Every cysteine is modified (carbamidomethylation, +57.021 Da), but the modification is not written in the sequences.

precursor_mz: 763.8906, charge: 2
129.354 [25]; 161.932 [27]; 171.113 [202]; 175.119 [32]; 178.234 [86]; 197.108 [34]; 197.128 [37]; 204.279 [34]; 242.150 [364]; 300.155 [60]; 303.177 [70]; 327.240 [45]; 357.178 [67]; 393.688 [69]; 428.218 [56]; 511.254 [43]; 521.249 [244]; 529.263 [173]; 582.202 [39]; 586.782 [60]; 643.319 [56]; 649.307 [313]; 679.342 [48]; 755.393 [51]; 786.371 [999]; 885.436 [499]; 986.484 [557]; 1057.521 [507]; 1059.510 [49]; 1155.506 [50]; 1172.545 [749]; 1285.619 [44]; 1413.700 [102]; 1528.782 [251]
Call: LGALDATVHQSMAGR, probability 99%
Mods: none
Molecular formula: C63H107N21O21S
Calculated monoisotopic mass: 1525.7671 Da
Precursor mass error: -0.3 ppm
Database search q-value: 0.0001
Protein's organism: Trichoplusia ni
Precursor neutral mass: 1525.767 Da
Annotated peaks: b2 (171.11); y1 (175.12); b3 (242.15); int. ALD (300.16); y3 (303.18); int. GALD (357.18); y7^2 (393.69); y5 (521.25); y10^2 (529.26); y11^2 (586.78); y12^2 (643.32); y6 (649.31); y7 (786.37); y8 (885.44); y9 (986.48); y10 (1057.52); y11 (1172.55); y14 (1413.70)

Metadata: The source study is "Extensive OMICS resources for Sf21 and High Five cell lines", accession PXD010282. Species in the dataset: Spodoptera frugiperda and Trichoplusia ni. The sample: strain: High Five; material: cells; extract: tryptic peptides, high pH reversed-phase prefractionated; method: MaxQuant Andromeda peak list, HCD FTMS. The digestion used trypsin. Processing: isotope clusters collapsed and converted to charge 1; other peaks left as measured.